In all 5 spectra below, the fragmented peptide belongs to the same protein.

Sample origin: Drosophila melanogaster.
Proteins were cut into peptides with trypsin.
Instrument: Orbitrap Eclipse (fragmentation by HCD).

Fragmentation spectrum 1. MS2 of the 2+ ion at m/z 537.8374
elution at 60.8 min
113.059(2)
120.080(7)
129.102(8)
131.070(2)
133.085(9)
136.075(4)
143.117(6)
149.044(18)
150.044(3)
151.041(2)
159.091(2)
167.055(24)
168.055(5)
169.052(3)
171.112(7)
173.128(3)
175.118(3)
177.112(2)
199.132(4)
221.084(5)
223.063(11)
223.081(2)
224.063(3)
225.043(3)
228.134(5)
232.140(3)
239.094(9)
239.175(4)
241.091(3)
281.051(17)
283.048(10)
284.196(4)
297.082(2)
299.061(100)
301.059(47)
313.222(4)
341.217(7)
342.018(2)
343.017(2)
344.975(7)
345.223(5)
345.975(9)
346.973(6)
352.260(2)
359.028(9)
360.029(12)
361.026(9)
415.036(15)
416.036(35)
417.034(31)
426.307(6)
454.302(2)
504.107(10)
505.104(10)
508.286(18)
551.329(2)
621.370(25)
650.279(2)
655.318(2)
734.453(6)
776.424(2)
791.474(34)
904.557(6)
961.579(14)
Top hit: LGLGLLYLGR
Estimated confidence: 99%
Matched peaks: {"immonium Y": 136.075, "a2": 143.117, "b2": 171.112, "y1": 175.118, "internal-GLG": 228.134, "y2": 232.140, "b3": 284.196, "a4": 313.222, "b4": 341.217, "y3": 345.223, "a5": 426.307, "b5": 454.302, "y4": 508.286, "y5": 621.370, "y6": 734.453, "y7": 791.474, "y8": 904.557, "y9": 961.579}

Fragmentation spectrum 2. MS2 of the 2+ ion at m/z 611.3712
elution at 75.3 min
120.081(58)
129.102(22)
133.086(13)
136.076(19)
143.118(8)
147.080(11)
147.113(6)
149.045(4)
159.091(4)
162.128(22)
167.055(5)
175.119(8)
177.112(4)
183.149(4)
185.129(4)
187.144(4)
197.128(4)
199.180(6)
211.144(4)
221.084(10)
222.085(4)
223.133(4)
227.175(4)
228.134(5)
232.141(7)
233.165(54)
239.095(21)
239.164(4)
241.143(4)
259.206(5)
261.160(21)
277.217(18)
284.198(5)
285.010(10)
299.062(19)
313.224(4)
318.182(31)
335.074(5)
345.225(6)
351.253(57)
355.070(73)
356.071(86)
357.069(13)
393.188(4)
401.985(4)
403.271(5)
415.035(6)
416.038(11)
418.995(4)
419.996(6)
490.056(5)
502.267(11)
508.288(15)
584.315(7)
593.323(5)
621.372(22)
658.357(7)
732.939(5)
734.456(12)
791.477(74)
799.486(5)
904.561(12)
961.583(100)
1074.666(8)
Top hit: FLGLGLLYLGR
Estimated confidence: 99%
Matched peaks: {"immonium F": 120.081, "immonium Y": 136.076, "y1": 175.119, "internal-LL-CO": 199.180, "internal-LL": 227.175, "internal-GLG": 228.134, "y2": 232.141, "a2": 233.165, "b2": 261.160, "internal-LGL": 284.198, "b3": 318.182, "y3": 345.225, "y4": 508.288, "y5": 621.372, "y6": 734.456, "y7": 791.477, "y8": 904.561, "y9": 961.583, "y10": 1074.666}

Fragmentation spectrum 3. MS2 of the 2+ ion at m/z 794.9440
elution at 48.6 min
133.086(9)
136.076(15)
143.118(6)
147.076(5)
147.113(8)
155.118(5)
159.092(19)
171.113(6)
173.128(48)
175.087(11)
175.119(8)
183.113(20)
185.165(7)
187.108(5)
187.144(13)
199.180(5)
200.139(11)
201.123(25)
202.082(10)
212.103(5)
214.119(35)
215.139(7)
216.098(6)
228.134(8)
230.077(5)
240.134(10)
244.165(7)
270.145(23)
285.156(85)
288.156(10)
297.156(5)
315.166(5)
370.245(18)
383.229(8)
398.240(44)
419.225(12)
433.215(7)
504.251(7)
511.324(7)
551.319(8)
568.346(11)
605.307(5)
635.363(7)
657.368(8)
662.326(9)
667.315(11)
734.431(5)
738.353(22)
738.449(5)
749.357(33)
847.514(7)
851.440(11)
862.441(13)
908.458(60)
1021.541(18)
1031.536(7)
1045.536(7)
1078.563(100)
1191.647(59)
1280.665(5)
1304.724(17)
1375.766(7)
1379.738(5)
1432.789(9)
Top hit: [Carbamidomethyl]-VGAILGLGIAYAGSNR
Estimated confidence: 85%
Matched peaks: {"immonium Y": 136.076, "internal-LG-CO": 143.118, "internal-LG": 171.113, "y1": 175.119, "internal-SN": 202.082, "b2": 214.119, "internal-AGS": 216.098, "internal-GLG": 228.134, "b3": 285.156, "a4": 370.245, "b4": 398.240, "internal-IAYA": 419.225, "y4": 433.215, "y5": 504.251, "b5": 511.324, "b6": 568.346, "y6": 667.315, "y7": 738.353, "b8": 738.449, "y8": 851.440, "y9": 908.458, "y10": 1021.541, "y11": 1078.563, "y12": 1191.647, "y13": 1304.724, "y14": 1375.766, "y15": 1432.789}

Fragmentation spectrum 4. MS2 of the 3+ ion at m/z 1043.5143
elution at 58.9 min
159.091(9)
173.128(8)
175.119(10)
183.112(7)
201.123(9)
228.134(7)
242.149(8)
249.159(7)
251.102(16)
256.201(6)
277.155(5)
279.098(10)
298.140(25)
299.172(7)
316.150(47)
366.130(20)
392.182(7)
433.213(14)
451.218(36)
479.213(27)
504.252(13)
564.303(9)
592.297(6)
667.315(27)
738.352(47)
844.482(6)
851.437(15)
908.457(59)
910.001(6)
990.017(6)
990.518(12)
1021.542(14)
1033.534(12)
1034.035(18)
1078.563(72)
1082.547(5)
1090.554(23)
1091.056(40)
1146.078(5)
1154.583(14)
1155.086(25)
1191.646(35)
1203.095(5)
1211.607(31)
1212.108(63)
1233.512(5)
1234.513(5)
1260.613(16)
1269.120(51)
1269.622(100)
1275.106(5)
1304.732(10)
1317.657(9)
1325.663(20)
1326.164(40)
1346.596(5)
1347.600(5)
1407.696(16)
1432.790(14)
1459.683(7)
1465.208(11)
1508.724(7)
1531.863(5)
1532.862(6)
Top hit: LSDYIDNQNSC[Carbamidomethyl]MRVGAILGLGIAYAGSNR
Estimated confidence: 99%
Matched peaks: {"a2": 173.128, "y1": 175.119, "b2-H2O": 183.112, "b2": 201.123, "internal-VGA": 228.134, "internal-GAI": 242.149, "internal-YI-CO": 249.159, "internal-DY-CO": 251.102, "internal-YI": 277.155, "internal-DY": 279.098, "b3-H2O": 298.140, "b3": 316.150, "internal-SDY": 366.130, "internal-DYI": 392.182, "y4": 433.213, "a4": 451.218, "b4": 479.213, "y5": 504.252, "a5": 564.303, "b5": 592.297, "y6": 667.315, "y7": 738.352, "y17^2": 844.482, "y8": 851.437, "y9": 908.457, "y18^2": 910.001, "y19^2": 990.017, "y19^2 iso1": 990.518, "y10": 1021.542, "y20^2": 1033.534, "y20^2 iso1": 1034.035, "y11": 1078.563, "y21^2": 1090.554, "y21^2 iso1": 1091.056, "y22-NH3^2": 1146.078, "y22^2": 1154.583, "y22^2 iso1": 1155.086, "y12": 1191.646, "y23-NH3^2": 1203.095, "y23^2": 1211.607, "y23^2 iso1": 1212.108, "y24-NH3^2": 1260.613, "y24^2": 1269.120, "y24^2 iso1": 1269.622, "y13": 1304.732, "y25^2": 1325.663, "y25^2 iso1": 1326.164, "y15": 1432.790, "y16": 1531.863, "y16 iso1": 1532.862}

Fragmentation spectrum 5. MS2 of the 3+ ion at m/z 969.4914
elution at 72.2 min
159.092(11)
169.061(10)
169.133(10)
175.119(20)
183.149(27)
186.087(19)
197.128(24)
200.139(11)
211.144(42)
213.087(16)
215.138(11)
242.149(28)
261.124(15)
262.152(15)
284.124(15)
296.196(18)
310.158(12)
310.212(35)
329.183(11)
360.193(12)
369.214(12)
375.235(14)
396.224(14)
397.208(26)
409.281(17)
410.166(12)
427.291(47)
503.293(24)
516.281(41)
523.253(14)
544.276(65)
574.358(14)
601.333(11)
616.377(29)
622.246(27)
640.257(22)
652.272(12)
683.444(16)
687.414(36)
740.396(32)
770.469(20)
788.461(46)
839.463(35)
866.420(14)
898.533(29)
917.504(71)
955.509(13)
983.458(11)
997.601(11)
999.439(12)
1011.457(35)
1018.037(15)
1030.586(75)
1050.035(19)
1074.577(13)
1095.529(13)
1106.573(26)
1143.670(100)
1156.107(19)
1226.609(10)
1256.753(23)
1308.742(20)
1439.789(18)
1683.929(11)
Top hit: LQSC[Carbamidomethyl]YPYVPDPDNTIILETALQLSR
Estimated confidence: 99%
Matched peaks: {"y1": 175.119, "b2": 242.149, "y2": 262.152, "b3": 329.183, "internal-PYV": 360.193, "y3": 375.235, "y4": 503.293, "internal-YPYV": 523.253, "y5": 616.377, "internal-PDPDNT": 640.257, "b5": 652.272, "y6": 687.414, "y7": 788.461, "y8": 917.504, "a8": 983.458, "b8": 1011.457, "y9": 1030.586, "y10": 1143.670, "y11": 1256.753, "y15": 1683.929}

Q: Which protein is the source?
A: 26S proteasome non-ATPase regulatory subunit 2 (Rpn1, Q9VW54).

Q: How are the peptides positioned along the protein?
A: LQSCYPYVPDPDNTIILETALQLSR (229-253), LSDYIDNQNSCMRVGAILGLGIAYAGSNR (462-490), VGAILGLGIAYAGSNR (475-490), FLGLGLLYLGR (560-570), LGLGLLYLGR (561-570).

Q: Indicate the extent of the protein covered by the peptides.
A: A total of 65 of 919 residues (7%).